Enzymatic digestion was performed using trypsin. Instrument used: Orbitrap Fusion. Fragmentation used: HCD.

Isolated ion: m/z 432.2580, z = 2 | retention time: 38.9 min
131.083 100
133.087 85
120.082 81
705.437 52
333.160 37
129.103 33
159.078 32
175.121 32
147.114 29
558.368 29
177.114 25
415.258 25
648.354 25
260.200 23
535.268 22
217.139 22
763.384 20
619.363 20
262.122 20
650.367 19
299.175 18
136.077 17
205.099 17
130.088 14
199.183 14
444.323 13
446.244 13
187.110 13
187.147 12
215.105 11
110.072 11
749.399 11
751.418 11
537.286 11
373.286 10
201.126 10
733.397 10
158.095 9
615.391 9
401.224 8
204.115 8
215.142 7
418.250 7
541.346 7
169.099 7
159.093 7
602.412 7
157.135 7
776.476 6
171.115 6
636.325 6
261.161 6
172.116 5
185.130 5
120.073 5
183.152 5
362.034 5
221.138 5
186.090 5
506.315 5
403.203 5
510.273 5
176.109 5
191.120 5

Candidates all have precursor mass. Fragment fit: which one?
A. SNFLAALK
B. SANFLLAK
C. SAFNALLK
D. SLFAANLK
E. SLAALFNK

(C)
Matched b and y fragment ions: 3 for A, 5 for B, 8 for C, 4 for D and 4 for E.

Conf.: 99%
Ions assigned: 120.08 is Imm-F, 129.10 is y1-18, 130.09 is y1-17, 131.08 is a2, 147.11 is y1, 159.08 is b2, 260.20 is y2, 299.18 is internal NAL, 333.16 is internal AFN, 373.29 is y3, 444.32 is y4, 446.24 is internal FNAL, 541.35 is y5-17, 558.37 is y5, 705.44 is y6, 776.48 is y7